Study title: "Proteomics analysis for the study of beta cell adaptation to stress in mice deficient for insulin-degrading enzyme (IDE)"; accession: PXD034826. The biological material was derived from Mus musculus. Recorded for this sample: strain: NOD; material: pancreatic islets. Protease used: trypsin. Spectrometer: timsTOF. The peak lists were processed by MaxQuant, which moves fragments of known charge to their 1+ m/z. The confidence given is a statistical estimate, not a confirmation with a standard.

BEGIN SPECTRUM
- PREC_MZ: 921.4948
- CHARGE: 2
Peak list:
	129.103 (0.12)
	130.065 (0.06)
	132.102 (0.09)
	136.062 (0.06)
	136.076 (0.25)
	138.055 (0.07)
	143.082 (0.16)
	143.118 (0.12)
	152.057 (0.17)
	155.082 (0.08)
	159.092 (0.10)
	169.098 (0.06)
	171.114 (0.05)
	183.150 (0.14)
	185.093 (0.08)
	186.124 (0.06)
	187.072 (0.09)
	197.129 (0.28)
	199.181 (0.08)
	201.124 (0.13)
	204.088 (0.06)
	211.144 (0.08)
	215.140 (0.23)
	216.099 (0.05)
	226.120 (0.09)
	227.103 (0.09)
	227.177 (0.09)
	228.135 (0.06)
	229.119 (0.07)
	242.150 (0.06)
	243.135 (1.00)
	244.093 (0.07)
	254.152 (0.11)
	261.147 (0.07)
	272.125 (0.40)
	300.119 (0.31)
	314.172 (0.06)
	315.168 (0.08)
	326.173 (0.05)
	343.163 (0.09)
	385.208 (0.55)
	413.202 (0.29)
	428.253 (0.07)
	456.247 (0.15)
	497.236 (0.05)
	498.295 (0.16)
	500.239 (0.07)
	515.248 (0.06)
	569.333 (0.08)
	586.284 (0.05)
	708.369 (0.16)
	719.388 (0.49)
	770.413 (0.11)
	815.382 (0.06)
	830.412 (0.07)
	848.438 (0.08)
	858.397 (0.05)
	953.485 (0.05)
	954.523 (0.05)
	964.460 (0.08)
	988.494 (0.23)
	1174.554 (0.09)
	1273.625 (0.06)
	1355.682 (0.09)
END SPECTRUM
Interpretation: AAELIANSLATAGDGLIEL (99%)
Modified residues: none
Formula: C80H136N20O29
Precursor error: -1.7 ppm
Share of listed intensity explained: 35%
Bond coverage: 10 of 18
Neutral mass: 1840.975 Da
Specificity: one end was not made by the enzyme
Explained peaks: 132.102 y1 | 143.082 b2 | 243.135 y2-H2O | 244.093 internal-AGD | 261.147 y2 | 272.125 b3 | 314.172 internal-AEL | 315.168 internal-NSL | 343.163 internal-GDGL | 385.208 b4 | 498.295 b5 | 569.333 b6 | 770.413 b8 | 954.523 b10 | 1355.682 b15